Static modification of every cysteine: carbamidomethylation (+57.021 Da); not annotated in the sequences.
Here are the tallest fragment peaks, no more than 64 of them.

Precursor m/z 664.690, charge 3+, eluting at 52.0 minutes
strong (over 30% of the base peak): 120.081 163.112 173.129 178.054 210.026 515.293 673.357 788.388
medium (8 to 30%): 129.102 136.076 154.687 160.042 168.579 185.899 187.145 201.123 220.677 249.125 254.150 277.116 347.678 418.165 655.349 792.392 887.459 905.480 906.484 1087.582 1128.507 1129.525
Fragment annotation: y5 515.29, y7 673.36, y8 788.39, y9 887.46, y11 1087.58, b8 792.39, b9 905.48, y7-H2O 655.35
Rank 1: DGINVGHVLLSVN[+0.9840]GTPVSGR 0.90
Modifications: deamidation on N13; Calculated monoisotopic mass: 1991.0436 Da; Share of listed intensity explained: 29%; Residues the ladder does not order: D1-V8, L10-S11, G14-T15, P16-R20

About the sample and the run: Digestion was done with trypsin. Fragmentation was carried out by HCD, with Q Exactive as the instrument.